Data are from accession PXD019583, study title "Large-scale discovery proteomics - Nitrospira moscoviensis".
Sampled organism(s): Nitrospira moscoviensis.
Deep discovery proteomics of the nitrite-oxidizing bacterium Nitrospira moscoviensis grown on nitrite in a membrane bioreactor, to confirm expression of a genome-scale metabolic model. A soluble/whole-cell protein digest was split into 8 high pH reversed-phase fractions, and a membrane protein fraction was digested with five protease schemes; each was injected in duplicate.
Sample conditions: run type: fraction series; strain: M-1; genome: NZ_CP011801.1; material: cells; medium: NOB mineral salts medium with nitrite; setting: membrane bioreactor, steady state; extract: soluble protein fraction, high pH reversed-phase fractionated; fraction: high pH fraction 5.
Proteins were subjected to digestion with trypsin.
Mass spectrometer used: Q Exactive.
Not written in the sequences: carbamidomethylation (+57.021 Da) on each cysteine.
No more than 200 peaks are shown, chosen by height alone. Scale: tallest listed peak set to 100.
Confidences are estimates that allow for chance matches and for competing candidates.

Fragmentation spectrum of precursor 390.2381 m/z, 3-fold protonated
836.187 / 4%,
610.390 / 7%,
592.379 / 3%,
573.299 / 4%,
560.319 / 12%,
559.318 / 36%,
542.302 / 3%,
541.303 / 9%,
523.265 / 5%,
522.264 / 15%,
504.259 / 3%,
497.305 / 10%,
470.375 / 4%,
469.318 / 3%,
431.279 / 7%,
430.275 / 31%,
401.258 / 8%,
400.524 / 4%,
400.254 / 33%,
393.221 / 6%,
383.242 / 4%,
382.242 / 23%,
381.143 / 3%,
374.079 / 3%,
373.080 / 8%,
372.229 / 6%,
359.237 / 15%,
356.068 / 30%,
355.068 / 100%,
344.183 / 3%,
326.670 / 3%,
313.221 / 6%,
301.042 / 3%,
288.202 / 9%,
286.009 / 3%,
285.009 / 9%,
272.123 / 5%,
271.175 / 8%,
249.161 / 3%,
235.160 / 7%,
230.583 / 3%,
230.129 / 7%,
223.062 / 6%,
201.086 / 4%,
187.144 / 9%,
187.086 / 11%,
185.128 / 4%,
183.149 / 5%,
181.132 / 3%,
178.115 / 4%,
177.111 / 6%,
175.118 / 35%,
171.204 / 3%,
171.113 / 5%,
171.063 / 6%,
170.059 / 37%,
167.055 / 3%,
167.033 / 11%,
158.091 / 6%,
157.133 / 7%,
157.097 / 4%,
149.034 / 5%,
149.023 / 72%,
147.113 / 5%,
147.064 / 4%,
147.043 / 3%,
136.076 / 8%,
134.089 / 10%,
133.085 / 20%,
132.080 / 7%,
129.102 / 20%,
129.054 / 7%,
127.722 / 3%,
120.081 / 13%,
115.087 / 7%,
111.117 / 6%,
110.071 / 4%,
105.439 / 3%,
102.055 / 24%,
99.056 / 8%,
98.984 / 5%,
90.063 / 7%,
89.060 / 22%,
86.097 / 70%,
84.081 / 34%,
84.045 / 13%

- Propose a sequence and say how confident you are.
  KAISPLEAAIR 99%

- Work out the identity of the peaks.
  [(175.118, "y1"), (288.202, "y2"), (359.237, "y3"), (430.275, "y4"), (559.318, "y5"), (313.221, "b3"), (400.254, "b4"), (497.305, "b5"), (610.390, "b6"), (158.091, "y1-NH3"), (271.175, "y2-NH3"), (541.303, "y5-H2O"), (382.242, "b4-H2O"), (592.379, "b6-H2O"), (272.123, "internal EAA"), (84.045, "Imm-E-H2O"), (84.081, "Imm-K-NH3"), (86.097, "Imm-L/I"), (102.055, "Imm-E"), (383.242, "b4-H2O isotope"), (401.258, "b4 isotope"), (431.279, "y4 isotope"), (542.302, "y5-H2O isotope"), (560.319, "y5 isotope")]

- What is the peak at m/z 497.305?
  Assignment for m/z 497.305: b5, i.e. the first 5 residues (KAISP), charge 1+.